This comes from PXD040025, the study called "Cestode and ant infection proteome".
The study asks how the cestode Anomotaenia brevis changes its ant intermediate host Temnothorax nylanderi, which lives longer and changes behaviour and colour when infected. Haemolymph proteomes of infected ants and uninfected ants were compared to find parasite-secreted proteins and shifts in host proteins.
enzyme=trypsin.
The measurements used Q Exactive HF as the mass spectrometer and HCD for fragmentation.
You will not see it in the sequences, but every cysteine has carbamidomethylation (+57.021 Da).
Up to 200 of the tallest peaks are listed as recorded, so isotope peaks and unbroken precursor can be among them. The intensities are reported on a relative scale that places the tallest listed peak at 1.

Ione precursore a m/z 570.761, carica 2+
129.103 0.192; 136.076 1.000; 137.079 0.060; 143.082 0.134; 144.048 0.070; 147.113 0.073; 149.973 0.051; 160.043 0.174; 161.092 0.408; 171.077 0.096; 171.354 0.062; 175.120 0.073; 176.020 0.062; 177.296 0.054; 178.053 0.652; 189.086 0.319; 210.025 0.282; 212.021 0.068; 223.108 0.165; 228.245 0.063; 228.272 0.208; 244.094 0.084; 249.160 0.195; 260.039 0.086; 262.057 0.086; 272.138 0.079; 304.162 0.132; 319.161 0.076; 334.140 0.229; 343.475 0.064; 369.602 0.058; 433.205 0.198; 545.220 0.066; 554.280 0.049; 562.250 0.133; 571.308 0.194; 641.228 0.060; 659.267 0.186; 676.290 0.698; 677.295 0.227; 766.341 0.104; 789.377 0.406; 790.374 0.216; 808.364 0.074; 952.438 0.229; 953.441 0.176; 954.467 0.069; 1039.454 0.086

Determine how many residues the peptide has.
10 residues.

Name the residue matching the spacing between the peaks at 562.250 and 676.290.
That is a gap of 114.040, so it matches asparagine (N) (residue mass 114.043).

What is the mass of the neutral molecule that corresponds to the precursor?
Neutral mass = 2 × (m/z − 1.00728) = 1139.507 Da.

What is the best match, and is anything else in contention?
TSYINENGDK (99%)

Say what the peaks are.
y1 (147.113), y3 (319.161), y4 (433.205), y5 (562.250), y6 (676.290), y7 (789.377), y8 (952.438), b2 (189.086), y1-H2O (129.103), y5-NH3 (545.220), y6-NH3 (659.267), b2-H2O (171.077), b3-H2O (334.140), a2 (161.092), internal NE (244.094), imm(Y) (136.076), imm(Y) M+1 (137.079), y6 M+1 (677.295), y7 M+1 (790.374), y8 M+1 (953.441)

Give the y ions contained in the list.
y1, y3, y4, y5, y6, y7 and y8.